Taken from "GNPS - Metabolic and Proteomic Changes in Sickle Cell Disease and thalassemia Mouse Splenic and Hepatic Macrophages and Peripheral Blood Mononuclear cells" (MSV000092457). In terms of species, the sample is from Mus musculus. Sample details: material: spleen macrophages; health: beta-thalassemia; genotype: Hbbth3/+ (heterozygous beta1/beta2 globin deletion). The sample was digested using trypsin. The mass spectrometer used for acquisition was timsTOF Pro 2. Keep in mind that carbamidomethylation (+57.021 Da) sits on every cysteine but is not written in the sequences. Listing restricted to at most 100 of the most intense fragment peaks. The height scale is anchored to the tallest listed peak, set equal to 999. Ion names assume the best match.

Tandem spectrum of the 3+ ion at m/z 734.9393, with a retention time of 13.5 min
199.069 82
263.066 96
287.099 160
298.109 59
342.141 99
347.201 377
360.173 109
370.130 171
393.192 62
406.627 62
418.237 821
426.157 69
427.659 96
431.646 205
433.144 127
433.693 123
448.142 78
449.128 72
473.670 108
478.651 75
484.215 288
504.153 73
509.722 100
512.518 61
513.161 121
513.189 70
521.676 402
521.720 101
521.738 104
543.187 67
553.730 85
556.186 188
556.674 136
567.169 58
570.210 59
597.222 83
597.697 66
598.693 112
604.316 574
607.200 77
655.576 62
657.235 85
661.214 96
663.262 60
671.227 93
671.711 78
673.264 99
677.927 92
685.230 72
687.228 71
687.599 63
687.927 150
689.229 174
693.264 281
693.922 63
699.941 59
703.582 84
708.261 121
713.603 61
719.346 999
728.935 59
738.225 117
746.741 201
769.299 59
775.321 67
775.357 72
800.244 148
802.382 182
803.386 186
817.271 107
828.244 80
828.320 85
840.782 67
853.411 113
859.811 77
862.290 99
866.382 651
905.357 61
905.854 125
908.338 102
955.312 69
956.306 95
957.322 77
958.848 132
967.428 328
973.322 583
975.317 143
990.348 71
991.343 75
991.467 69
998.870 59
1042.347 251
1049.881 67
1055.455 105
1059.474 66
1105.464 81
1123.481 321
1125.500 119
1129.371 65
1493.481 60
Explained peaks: none
What it could be: unassigned
Observed mass: 2201.796 Da